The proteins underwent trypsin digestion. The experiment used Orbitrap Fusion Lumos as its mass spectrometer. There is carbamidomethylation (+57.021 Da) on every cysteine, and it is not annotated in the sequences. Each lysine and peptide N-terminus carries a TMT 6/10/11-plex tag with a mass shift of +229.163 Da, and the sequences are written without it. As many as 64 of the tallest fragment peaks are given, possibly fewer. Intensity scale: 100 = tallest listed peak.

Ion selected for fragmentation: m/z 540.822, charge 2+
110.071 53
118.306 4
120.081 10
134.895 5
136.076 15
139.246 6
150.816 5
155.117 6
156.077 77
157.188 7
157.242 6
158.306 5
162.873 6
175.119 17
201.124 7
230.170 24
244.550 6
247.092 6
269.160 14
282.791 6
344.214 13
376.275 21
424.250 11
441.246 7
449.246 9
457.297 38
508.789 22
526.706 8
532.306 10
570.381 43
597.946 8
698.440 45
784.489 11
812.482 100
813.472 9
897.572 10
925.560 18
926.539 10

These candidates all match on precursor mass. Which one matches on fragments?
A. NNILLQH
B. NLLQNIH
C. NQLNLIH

Answer: B
Compare the matched b and y ions: 3 for A, 8 for B and 5 for C.

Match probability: 0.99
Assigned peaks:
* 110.071 = imm(H)
* 156.077 = y_1
* 230.170 = tag ion
* 269.160 = y_2
* 344.214 = b_1
* 457.297 = b_2
* 532.306 = precursor-NH3++
* 570.381 = b_3
* 698.440 = b_4
* 784.489 = a_5
* 812.482 = b_5
* 897.572 = a_6
* 925.560 = b_6